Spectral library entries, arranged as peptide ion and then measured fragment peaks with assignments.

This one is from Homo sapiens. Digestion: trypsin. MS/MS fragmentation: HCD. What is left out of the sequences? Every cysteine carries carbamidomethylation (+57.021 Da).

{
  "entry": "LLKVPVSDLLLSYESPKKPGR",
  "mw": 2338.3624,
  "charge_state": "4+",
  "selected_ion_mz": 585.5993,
  "masses": [120.081, 129.102, 136.076, 143.118, 157.134, 169.133, 173.128, 175.119, 185.128, 187.144, 199.181, 201.123, 215.139, 223.108, 226.155, 227.176, 251.103, 288.083, 311.736, 316.151, 329.193, 341.722, 355.270, 380.147, 385.238, 399.187, 426.763, 449.758, 454.339, 457.288, 469.306, 483.304, 512.272, 529.282, 531.291, 551.394, 565.803, 574.807, 622.342, 625.357, 626.353, 631.349, 642.366, 682.437, 685.368, 687.891, 739.436, 744.436, 744.935, 755.452, 769.469, 784.434, 801.947, 845.463, 852.519, 866.546, 898.508, 915.479, 943.522, 944.024, 965.604, 986.523, 1078.688, 1148.605],
  "heights": [0.10, 0.21, 0.15, 0.05, 0.06, 0.05, 0.04, 0.05, 0.05, 0.22, 0.23, 0.09, 0.05, 0.08, 0.06, 0.12, 0.05, 0.05, 0.05, 0.04, 0.21, 0.04, 0.04, 0.04, 0.12, 0.07, 0.13, 0.06, 0.17, 0.07, 0.05, 0.05, 0.04, 0.06, 0.22, 0.04, 0.04, 0.90, 0.08, 0.04, 0.07, 1.00, 0.04, 0.23, 0.08, 0.40, 0.09, 0.05, 0.05, 0.04, 0.15, 0.04, 0.04, 0.09, 0.36, 0.04, 0.10, 0.06, 0.05, 0.08, 0.26, 0.05, 0.08, 0.06],
  "label": ["", "", "immonium Y", "", "", "b3-H2O++", "internal-LS-CO", "y1+", "", "", "a2+", "internal-LS", "", "internal-SY-CO", "internal-PK", "b2+", "internal-SY", "", "", "internal-SDL", "y3+", "y6++", "b3+", "internal-SYE", "y7++", "internal-PVSD", "b8++", "y8++", "b4+", "y4+", "", "b9++", "internal-PVSDL", "", "y9++", "b5+", "y10-H2O++", "y10++", "y11-H2O++", "internal-PVSDLL", "", "y11++", "", "y6+", "", "y12++", "", "y13++", "y13++ M+1", "", "y7+", "", "y14++", "y15++", "b8+", "", "y8+", "", "y17++", "y17++ M+1", "b9+", "", "b10+", "y10+"]
}
Reliability: 0.99

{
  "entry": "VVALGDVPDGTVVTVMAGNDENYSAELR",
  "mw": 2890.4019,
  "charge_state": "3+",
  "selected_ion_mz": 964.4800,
  "masses": [101.072, 102.056, 110.072, 115.087, 120.081, 129.103, 130.066, 136.076, 147.113, 155.082, 158.093, 159.076, 159.092, 167.082, 169.097, 169.134, 171.150, 173.129, 175.119, 183.113, 183.149, 185.092, 185.129, 185.165, 197.128, 199.145, 201.124, 211.144, 212.103, 213.087, 215.139, 226.119, 227.103, 228.134, 232.140, 243.135, 244.092, 270.109, 270.181, 288.204, 353.146, 357.176, 417.246, 452.212, 470.227, 541.298, 553.298, 555.317, 569.297, 575.312, 652.327, 654.385, 738.385, 751.389, 761.886, 762.392, 852.424, 925.468, 981.478, 1024.518, 1210.541, 1267.556, 1338.595, 1469.632],
  "heights": [0.23, 0.23, 0.51, 0.15, 0.80, 1.00, 0.14, 0.73, 0.14, 0.17, 0.14, 0.15, 0.24, 0.14, 0.17, 0.15, 0.37, 0.31, 0.76, 0.20, 0.22, 0.15, 0.15, 0.13, 0.16, 0.53, 0.29, 0.15, 0.14, 0.18, 0.13, 0.22, 0.14, 0.13, 0.27, 0.13, 0.15, 0.14, 0.56, 0.34, 0.20, 0.13, 0.16, 0.19, 0.13, 0.14, 0.13, 0.23, 0.19, 0.24, 0.26, 0.25, 0.17, 0.13, 0.14, 0.17, 0.15, 0.13, 0.17, 0.13, 0.14, 0.40, 0.22, 0.15],
  "label": ["", "immonium E", "", "", "", "", "", "immonium Y", "", "", "y1-NH3+", "", "", "", "", "", "a2+", "", "y1+", "", "", "", "", "", "", "b2+", "", "", "", "", "", "", "", "", "", "", "", "internal-PDG", "b3+", "y2+", "", "internal-ALGD", "y3+", "", "internal-PDGTV", "", "", "b6+", "internal-PDGTVV", "y5+", "", "b7+", "y6+", "", "", "", "y7+", "", "y8+", "", "y10+", "y11+", "y12+", "y13+"]
}
Reliability: 0.90